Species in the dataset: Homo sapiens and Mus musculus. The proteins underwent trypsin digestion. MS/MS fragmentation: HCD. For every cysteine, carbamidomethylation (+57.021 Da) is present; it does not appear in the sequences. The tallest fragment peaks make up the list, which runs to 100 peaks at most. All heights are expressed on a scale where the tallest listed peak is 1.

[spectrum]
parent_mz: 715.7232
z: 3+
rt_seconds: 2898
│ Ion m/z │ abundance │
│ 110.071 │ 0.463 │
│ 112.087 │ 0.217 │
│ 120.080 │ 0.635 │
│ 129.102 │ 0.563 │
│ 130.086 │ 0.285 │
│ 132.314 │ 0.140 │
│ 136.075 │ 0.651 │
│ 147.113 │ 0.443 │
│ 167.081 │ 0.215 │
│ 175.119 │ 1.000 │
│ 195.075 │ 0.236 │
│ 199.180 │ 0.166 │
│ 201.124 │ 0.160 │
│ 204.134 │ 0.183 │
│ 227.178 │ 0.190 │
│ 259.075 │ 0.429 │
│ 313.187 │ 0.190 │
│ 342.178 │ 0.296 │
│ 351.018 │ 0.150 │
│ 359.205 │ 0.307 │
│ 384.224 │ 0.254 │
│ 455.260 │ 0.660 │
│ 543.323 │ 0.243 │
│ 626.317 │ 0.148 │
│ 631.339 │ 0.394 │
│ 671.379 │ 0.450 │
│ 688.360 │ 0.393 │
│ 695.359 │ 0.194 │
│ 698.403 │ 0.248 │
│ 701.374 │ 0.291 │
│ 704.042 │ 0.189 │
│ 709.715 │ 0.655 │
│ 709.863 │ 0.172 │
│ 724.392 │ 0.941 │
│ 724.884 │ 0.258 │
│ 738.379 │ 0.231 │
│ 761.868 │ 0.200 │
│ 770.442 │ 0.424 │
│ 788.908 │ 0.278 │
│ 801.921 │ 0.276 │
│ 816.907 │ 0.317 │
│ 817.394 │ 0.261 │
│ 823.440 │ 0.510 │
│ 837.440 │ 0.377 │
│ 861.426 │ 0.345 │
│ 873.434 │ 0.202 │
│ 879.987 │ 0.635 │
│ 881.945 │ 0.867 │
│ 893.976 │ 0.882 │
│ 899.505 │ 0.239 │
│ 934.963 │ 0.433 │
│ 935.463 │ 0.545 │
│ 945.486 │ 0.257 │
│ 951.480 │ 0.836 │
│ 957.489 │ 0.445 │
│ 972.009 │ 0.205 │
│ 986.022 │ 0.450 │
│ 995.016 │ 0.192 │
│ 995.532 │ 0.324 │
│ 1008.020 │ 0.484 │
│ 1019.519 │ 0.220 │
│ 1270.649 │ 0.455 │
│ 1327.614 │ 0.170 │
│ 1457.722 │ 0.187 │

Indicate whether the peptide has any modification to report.
Nope.

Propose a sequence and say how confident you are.
ILRWEGTRFSEVQALPSR (99%)

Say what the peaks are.
- 175.12: y(1)+
- 359.21: y(3)+
- 543.32: y(5)+
- 671.38: y(6)+
- 770.44: y(7)+
- 899.51: y(8)+
- 724.39: y(13)++
- 788.91: y(14)++
- 881.95: y(15)++
- 227.18: b(2)+
- 698.40: b(5)+
- 688.36: b(11)++
- 801.92: b(13)++
- 837.44: b(14)++
- 893.98: b(15)++
- 986.02: b(17)++
- 342.18: y(3)-NH3+
- 455.26: y(4)-NH3+
- 873.43: y(15)-NH3++
- 951.48: y(16)-NH3++
- 1008.02: y(17)-NH3++
- 738.38: b(6)-NH3+
- 995.53: b(8)-NH3+
- 199.18: a(2)+
- 709.72: parent-H2O+++
- 313.19: internal QAL
- 112.09: R-NH3 immonium
- 120.08: F immonium

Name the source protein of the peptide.
Leucine-rich repeat LGI family member 3 (LGI3, Q8N145, Homo sapiens), residues 448 to 465 (shared; other genes: 1).

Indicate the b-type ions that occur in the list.
b2, b5, b11, b13, b14, b15 and b17.

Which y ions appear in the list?
y1, y3, y5, y6, y7, y8, y13, y14 and y15.